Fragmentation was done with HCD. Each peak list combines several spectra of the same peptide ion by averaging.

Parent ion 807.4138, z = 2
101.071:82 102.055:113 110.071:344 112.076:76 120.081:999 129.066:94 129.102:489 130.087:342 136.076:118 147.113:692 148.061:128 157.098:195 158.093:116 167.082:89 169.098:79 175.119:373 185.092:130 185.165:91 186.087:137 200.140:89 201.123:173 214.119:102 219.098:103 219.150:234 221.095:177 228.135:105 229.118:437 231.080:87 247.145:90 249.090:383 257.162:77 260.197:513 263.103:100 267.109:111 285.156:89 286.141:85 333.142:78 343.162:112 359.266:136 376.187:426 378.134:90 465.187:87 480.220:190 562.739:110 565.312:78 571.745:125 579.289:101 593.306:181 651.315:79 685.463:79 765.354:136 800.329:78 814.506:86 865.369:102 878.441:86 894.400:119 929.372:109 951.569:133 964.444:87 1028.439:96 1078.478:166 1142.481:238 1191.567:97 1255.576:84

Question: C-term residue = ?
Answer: K, that is, lysine.

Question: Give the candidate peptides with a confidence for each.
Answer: M(ox)TEGEVHEVNIVLK (0.99)

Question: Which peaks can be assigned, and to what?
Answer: 147.11: y1, 260.20: y2, 359.27: y3, 685.46: y6, 814.51: y7, 951.57: y8, 249.09: b2, 378.13: b3, 800.33: b7, 929.37: b8, 465.19: b8++, 1028.44: b9, 1142.48: b10, 571.75: b10++, 1255.58: b11, 129.10: y1-H2O, 130.09: y1-NH3, 185.09: b2-CH4SO, 231.08: b2-H2O, 865.37: b8-CH4SO, 964.44: b9-CH4SO, 1078.48: b10-CH4SO, 562.74: b10-H2O++, 1191.57: b11-CH4SO, 221.10: a2, 286.14: internal GEV, 343.16: internal EVN, 480.22: internal HEVN, 102.06: imm(E), 110.07: imm(H)

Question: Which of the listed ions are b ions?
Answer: b2, b3, b7, b8, b9, b10 and b11.

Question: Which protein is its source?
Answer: Translation initiation factor IF-2 (infB, P0A705), residues 681 to 694.

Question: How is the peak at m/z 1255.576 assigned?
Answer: The annotation at m/z 1255.576 is b11, which stands for the first 11 residues (MTEGEVHEVNI), charge 1+.

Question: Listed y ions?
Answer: y1, y2, y3, y6, y7 and y8.